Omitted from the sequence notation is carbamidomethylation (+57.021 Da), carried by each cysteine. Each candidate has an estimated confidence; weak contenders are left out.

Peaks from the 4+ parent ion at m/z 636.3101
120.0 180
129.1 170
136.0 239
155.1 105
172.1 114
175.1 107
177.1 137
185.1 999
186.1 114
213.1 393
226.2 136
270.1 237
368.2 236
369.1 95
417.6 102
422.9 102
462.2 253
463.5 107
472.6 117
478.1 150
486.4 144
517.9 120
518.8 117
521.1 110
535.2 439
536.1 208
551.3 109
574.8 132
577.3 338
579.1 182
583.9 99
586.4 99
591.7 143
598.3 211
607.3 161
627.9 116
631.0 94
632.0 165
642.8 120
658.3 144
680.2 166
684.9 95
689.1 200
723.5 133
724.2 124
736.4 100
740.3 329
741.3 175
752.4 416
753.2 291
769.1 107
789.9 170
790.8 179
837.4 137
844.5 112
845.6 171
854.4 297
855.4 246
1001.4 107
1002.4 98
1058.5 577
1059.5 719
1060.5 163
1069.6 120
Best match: QAATLMHVSNLYGSPQGEHFAQR [99%]
Calculated monoisotopic mass: 2541.2183 Da; Mass error: -2.7 ppm
Assignments: 535.2: y9^2+ or y14^3+, 136.0: imm(Y), 598.3: b6-H2O or y11-H2O^2+, 689.1: y12^2+, 120.0: imm(F), 632.0: precursor-H2O^4+, 607.3: y11^2+, 658.3: y5, 1069.6: y9, 172.1: a2, 844.5: y7, 521.1: y4, 175.1: y1, 422.9: y7^2+, 736.4: b7-NH3 or y13-H2O^2+, 583.9: b11^2+

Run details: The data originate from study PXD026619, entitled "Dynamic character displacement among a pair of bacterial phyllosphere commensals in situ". The study covers Rhizobium sp. Leaf68 and Sphingomonas sp. Leaf257. Two leaf commensal bacteria, Sphingomonas Leaf257 and Rhizobium Leaf68, were recovered from Arabidopsis phyllosphere after mono- or co-colonization and their proteomes compared. Growth on agar served as a reference to in planta conditions. The aim was to test whether co-occurrence shifts proteome allocation. Protein digestion was performed with trypsin. Tandem mass spectra were obtained on Orbitrap Fusion by means of HCD fragmentation. Fragment m/z values are accurate only to about 0.5.